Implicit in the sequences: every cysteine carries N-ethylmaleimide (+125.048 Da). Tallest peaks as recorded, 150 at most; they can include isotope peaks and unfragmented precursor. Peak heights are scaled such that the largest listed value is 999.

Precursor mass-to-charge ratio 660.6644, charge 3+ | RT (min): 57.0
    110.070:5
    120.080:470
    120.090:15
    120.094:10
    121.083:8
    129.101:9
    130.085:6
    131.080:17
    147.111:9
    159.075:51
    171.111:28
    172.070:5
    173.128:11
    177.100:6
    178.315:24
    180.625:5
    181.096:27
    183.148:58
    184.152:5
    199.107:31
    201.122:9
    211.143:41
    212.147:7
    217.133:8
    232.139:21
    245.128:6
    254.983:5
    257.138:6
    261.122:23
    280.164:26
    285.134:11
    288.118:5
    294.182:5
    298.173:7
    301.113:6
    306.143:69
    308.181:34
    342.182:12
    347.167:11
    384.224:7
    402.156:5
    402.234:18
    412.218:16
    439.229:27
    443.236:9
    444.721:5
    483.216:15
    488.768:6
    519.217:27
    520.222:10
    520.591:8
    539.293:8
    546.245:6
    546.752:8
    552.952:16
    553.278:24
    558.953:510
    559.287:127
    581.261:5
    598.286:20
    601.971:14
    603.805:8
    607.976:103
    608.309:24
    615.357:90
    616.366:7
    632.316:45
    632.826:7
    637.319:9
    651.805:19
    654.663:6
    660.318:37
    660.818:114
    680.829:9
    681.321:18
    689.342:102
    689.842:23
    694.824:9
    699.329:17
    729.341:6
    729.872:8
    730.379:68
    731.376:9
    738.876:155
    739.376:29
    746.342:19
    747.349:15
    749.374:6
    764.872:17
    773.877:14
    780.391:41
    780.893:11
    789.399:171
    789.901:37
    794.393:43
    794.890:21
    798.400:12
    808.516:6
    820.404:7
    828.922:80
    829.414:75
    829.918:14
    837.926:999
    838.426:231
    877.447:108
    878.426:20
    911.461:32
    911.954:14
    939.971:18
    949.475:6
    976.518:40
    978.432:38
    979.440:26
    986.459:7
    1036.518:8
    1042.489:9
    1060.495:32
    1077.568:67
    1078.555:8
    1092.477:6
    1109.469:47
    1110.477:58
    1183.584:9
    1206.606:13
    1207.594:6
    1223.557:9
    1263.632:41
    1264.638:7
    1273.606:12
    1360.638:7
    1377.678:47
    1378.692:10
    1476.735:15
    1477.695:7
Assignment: TGFPTVNGETVFDGRPSAK
Confidence: very high
Mods: none; Chemical formula: C87H134N24O29; Theoretical neutral mass: 1978.9749 Da; Backbone bonds with an ion: 15 of 18; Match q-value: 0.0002; Precursor neutral mass: 1978.971 Da
Fragment annotation: 147.111 y1; 402.234 y4; 615.357 y6; 308.181 y6(2+); 730.379 y7; 877.447 y8; 439.229 y8(2+); 976.518 y9; 488.768 y9(2+); 1077.568 y10; 539.293 y10(2+); 1206.606 y11; 603.805 y11(2+); 1263.632 y12; 632.316 y12(2+); 1377.678 y13; 689.342 y13(2+); 1476.735 y14; 738.876 y14(2+); 789.399 y15(2+); 837.926 y16(2+); 558.953 y16(3+); 911.461 y17(2+); 607.976 y17(3+); 939.971 y18(2+); 159.075 b2; 306.143 b3; 129.101 y1-H2O; 130.085 y1-NH3; 201.122 y2-NH3; 384.224 y4-H2O; 1360.638 y13-NH3; 680.829 y13-NH3(2+); 729.872 y14-H2O(2+); 780.391 y15-H2O(2+); 828.922 y16-H2O(2+); 986.459 b10-H2O; 131.080 a2; 654.663 precursor-H2O(3+); 171.111 int. PT-CO; 172.070 int. NG; 181.096 int. PT-H2O; 199.107 int. PT; 217.133 int. FP-CO; 245.128 int. FP; 288.118 int. GET; 301.113 int. NGE; 412.218 int. PTVN; 598.286 int. PTVNGE; 120.080 imm F; 121.083 imm F iso1; 559.287 y16(3+) iso1; 608.309 y17(3+) iso1; 689.842 y13(2+) iso1; 731.376 y7 iso1; 739.376 y14(2+) iso1; 780.893 y15-H2O(2+) iso1; 789.901 y15(2+) iso1; 838.426 y16(2+) iso1; 1264.638 y12 iso1; 1378.692 y13 iso1

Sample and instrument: The study's record names Yarrowia lipolytica and Rhodotorula toruloides. Experimental condition: strain: IFO0880; material: cells; method: label-free data-dependent acquisition, Orbitrap Fusion Lumos. The digesting enzyme was trypsin. Acquired with HCD fragmentation.